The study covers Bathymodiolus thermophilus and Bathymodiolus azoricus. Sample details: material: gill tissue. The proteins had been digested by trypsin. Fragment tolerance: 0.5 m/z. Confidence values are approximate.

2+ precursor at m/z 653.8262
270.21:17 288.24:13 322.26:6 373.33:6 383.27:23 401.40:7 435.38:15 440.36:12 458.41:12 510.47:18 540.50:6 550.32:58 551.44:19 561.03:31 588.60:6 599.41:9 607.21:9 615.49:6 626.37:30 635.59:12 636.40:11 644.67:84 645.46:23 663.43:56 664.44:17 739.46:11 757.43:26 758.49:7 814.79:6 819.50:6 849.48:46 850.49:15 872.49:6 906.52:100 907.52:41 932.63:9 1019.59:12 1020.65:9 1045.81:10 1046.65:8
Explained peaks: {"322.26": "y2", "435.38": "y3", "550.32": "y4", "663.43": "y5", "849.48": "y6", "906.52": "y7", "1019.59": "y8", "510.47": "y8^2+", "561.03": "y9^2+", "288.24": "b3", "401.40": "b4", "458.41": "b5", "757.43": "b7", "872.49": "b8", "270.21": "b3-H2O", "383.27": "b4-H2O", "440.36": "b5-H2O", "626.37": "b6-H2O", "739.46": "b7-H2O", "373.33": "a4", "644.67": "precursor-H2O^2+", "551.44": "y4 isotope", "664.44": "y5 isotope", "758.49": "b7 isotope", "850.49": "y6 isotope", "907.52": "y7 isotope", "1020.65": "y8 isotope"}
Putative IDs:
- DATLGWIDIM(+15.99)R	99%
Chemical formula: C57H91N15O18S | Monoisotopic mass: 1305.6387 Da | Precursor error: -0.7 ppm | Bonds covered: 8 of 10 | Neutral mass: 1305.638 Da | Order not shown by the fragments: D1-A2, M10-R11